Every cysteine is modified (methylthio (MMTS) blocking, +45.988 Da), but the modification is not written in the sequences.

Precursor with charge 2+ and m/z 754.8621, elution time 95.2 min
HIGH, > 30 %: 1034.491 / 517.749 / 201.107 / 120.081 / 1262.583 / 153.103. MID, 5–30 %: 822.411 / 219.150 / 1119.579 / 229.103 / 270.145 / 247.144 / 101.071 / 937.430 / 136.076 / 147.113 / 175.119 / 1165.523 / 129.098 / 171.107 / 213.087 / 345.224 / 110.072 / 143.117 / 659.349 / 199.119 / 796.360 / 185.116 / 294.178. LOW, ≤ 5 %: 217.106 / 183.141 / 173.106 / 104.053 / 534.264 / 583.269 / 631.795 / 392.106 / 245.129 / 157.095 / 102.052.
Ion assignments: {"y1": 175.12, "y3": 345.22, "y6": 659.35, "y7": 822.41, "y8": 937.43, "y9": 1034.49, "y9²⁺": 517.75, "y10": 1165.52, "y10²⁺": 583.27, "y11": 1262.58, "y11²⁺": 631.80, "b2": 247.14, "a2": 219.15, "internal PM-CO": 201.11, "internal PD": 213.09, "internal PM": 229.10, "internal FP": 245.13, "imm(Q)": 101.07, "imm(M)": 104.05, "imm(F)": 120.08, "imm(Y)": 136.08}
Top hit: VFPMPDYQADAVR (99%)
Mods: none
Calculated mass: 1507.7129 Da
Precursor mass error: -2.2 ppm
Bond coverage: 8 of 12
Protein: Tripeptidyl-peptidase 1 (TPP1, A0A8V0XEP8)
Taxon: Gallus gallus
Neutral mass: 1507.710 Da
Cleavage: one end was not made by the enzyme
Order not fixed by the main ion series: V1-F2, Q8-D10, A11-V12

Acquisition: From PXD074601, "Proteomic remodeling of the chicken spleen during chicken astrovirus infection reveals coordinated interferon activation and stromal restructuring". Organism(s): Gallus gallus. Sample conditions: strain: specific-pathogen-free White Leghorn; material: spleen; time: 4 days post-infection. The proteins underwent trypsin digestion. Data acquired on Q Exactive.